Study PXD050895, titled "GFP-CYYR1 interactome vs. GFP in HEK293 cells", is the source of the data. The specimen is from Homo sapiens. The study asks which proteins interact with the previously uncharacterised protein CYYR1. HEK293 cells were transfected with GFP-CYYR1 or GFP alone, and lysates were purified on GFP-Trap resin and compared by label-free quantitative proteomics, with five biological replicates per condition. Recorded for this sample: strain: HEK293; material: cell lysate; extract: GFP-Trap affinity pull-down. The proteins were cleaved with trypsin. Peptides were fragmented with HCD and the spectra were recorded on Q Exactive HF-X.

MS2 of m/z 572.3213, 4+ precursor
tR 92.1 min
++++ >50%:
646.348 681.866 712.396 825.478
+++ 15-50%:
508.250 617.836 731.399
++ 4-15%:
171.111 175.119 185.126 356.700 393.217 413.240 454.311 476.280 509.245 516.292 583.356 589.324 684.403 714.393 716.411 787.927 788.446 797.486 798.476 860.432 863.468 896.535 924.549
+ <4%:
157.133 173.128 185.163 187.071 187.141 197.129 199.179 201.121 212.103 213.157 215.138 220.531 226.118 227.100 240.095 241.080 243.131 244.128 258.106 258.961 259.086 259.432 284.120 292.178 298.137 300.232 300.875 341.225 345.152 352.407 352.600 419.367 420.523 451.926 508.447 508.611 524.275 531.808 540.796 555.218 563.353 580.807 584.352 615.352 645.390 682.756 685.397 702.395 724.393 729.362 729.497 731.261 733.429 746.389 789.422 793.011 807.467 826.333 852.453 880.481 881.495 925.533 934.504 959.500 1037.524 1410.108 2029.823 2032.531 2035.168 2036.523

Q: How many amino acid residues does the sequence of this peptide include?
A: The peptide is 21 residues long.

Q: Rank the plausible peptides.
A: RLALEELVAGGPEAFAAFLRR, very high

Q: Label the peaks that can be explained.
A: 175.119: y(1), 476.280: y(8)++, 540.796: y(9)++, 589.324: y(10)++, 393.217: y(10)+++, 617.836: y(11)++, 646.348: y(12)++, 681.866: y(13)++, 731.399: y(14)++, 852.453: y(16)++, 341.225: b(3), 454.311: b(4), 583.356: b(5), 292.178: b(5)++, 712.396: b(6), 356.700: b(6)++, 825.478: b(7), 413.240: b(7)++, 924.549: b(8), 645.390: y(5)-NH3, 716.411: y(6)-NH3, 580.807: y(10)-NH3++, 807.467: b(7)-H2O, 684.403: a(6), 797.486: a(7), 157.133: internal LA-CO, 171.111: internal VA, 185.126: internal LA, 185.163: internal LV-CO, 212.103: internal GGP, 213.157: internal LV, 215.138: internal LE-CO, 227.100: internal PE, 243.131: internal LE, 284.120: internal GPE, 298.137: internal PEA

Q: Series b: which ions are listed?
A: b3, b4, b5, b6, b7 and b8.

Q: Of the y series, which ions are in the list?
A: y1, y8, y9, y10, y11, y12, y13, y14 and y16.

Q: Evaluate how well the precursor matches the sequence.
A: Referenced to the computed m/z of 572.3234, the error is -3.6 ppm.